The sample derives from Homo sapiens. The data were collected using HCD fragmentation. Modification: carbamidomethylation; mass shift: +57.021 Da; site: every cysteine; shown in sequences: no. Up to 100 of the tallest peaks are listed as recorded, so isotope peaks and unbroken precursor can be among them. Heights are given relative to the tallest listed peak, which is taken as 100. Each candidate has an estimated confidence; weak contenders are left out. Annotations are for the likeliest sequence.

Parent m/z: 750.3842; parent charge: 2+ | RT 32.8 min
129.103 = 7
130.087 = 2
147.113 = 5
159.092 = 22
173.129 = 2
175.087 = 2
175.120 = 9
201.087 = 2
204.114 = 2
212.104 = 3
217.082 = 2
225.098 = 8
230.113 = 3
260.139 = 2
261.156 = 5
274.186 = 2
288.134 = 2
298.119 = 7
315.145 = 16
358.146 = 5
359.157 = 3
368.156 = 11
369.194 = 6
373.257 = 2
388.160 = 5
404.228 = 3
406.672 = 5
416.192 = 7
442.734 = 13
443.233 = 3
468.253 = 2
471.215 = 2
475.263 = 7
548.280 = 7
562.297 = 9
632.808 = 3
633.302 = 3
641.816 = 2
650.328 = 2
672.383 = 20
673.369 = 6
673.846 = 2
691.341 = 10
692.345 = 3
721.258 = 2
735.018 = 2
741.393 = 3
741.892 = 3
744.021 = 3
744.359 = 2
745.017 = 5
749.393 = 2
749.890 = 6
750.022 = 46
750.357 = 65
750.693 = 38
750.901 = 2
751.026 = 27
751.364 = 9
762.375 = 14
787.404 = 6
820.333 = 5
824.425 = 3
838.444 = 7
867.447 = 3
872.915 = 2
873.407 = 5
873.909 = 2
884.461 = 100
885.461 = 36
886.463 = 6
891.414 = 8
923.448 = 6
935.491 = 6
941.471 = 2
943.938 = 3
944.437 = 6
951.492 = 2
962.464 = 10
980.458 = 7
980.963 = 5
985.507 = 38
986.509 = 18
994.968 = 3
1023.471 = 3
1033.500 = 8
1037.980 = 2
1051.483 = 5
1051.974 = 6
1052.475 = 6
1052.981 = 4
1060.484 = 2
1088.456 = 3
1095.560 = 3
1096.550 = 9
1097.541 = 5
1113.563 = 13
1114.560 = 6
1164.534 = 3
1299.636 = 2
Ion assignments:
- y1, 175.120
- y2, 274.186
- y3, 373.257
- y6, 672.383
- y7, 787.404
- y8, 884.461
- y8 2+, 442.734
- y9, 985.507
- y10, 1113.563
- y11, 1299.636
- y11 2+, 650.328
- y8-NH3, 867.447
- y10-H2O, 1095.560
- y10-NH3, 1096.550
- y10-H2O 2+, 548.280
- y11-NH3 2+, 641.816
- b3-H2O, 369.194
- a2, 173.129
- prec-H2O 2+, 741.393
- internal-QT-H2O, 212.104
- internal-QT, 230.113
- internal-TW-CO, 260.139
- internal-TW, 288.134
- internal-WQ, 315.145
- internal-TWQ, 416.192
- imm W, 159.092
- y8 2+ isotope, 443.233
- prec-H2O 2+ isotope, 741.892
- y8 isotope, 885.461
- y8 2nd isotope, 886.463
- y9 isotope, 986.509
- y10 isotope, 1114.560
Shortlist:
#1 VTWQTPDGNQVVR | 99%
PTMs: none
Molecular formula: C65H102N20O21
Calculated monoisotopic mass: 1498.7528 Da
Explained intensity: 44%
Protein: V-set and immunoglobulin domain-containing protein 4 (VSIG4, Q9Y279)
Residues: 115-127
Order taken from the database: V1-T2, G8-Q10